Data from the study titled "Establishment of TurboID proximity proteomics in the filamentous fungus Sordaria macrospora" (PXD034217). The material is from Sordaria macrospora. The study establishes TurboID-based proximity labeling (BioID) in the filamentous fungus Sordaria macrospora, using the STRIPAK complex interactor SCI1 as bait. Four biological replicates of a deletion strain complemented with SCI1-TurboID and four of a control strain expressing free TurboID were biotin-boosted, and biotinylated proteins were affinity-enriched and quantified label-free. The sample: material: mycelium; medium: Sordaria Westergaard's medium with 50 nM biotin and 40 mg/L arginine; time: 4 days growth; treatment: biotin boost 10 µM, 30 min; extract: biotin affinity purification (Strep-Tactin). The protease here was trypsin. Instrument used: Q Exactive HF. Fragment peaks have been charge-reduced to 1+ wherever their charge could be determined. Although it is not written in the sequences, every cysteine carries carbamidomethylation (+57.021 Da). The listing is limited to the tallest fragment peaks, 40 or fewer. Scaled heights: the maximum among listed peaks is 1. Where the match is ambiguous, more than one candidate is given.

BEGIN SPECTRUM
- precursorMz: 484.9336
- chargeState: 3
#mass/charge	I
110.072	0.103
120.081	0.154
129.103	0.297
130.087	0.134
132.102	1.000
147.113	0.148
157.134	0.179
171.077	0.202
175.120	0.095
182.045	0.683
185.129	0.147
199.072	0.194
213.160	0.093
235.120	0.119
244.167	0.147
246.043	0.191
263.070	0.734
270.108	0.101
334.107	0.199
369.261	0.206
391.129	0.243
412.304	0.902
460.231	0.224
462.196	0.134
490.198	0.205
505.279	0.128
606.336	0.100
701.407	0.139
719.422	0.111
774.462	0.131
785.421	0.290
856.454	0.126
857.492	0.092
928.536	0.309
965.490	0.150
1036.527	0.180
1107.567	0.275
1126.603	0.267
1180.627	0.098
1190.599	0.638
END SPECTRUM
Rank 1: DM(ox)AGVLKPHAATLL, confident, 99%
Modified residues: oxidation on M2; Chemical formula: C64H109N17O19S; Calculated mass: 1451.7806 Da; Intensity explained: 41%; Backbone bonds with an ion: 8 of 13; Source protein: Pyruvate carboxylase (SMACR_05967, A0A8S8ZUM7); Position in protein: 714-727; Species: Sordaria macrospora; Measured neutral mass: 1451.779 Da; Termini: one end was not made by the enzyme
Identified fragments: 110.072 (imm(H)), 132.102 (y1), 199.072 (b2-CH4SO), 263.070 (b2), 270.108 (b3-CH4SO), 334.107 (b3), 391.129 (b4), 490.198 (b5), 965.490 (b9), 1036.527 (b10), 1107.567 (b11), 1190.599 (b12-H2O)